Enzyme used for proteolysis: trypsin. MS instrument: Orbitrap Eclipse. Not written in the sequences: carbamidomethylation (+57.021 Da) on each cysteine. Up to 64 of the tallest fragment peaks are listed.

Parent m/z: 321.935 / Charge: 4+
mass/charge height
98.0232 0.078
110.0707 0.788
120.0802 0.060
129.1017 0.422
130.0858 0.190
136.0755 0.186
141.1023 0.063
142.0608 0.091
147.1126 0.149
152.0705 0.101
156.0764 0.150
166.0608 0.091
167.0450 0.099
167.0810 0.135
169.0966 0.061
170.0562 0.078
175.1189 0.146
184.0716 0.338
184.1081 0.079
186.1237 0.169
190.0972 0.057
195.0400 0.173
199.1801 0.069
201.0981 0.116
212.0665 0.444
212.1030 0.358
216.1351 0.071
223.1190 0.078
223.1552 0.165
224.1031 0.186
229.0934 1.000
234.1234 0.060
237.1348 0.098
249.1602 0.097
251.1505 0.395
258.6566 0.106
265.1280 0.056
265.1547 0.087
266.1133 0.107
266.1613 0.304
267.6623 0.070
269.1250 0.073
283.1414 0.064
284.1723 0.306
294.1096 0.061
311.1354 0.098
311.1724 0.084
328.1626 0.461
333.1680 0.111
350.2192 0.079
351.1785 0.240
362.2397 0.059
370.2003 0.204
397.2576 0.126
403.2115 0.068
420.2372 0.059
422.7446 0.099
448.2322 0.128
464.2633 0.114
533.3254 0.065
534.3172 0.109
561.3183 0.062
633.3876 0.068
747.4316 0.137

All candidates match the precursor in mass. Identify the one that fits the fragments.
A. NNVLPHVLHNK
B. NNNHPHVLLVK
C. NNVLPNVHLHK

Choice C, NNVLPNVHLHK.

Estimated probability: 99%
Annotation:
b2: 229.09
imm. H: 110.07
b3: 328.16
b2-NH3: 212.07
y1-H2O: 129.10
y2: 284.17
y2-H2O: 266.16
NVH internal: 351.18
y1-NH3: 130.09
y1: 147.11
y6: 747.43
PNVH internal: 448.23
y3: 397.26
a2: 201.10
NVHL internal: 464.26
y4: 534.32
y7^2+: 422.74
b3-NH3: 311.14
PNV internal: 311.17
VHL internal: 350.22
y4^2+: 267.66
y5: 633.39
PNVHL internal: 561.32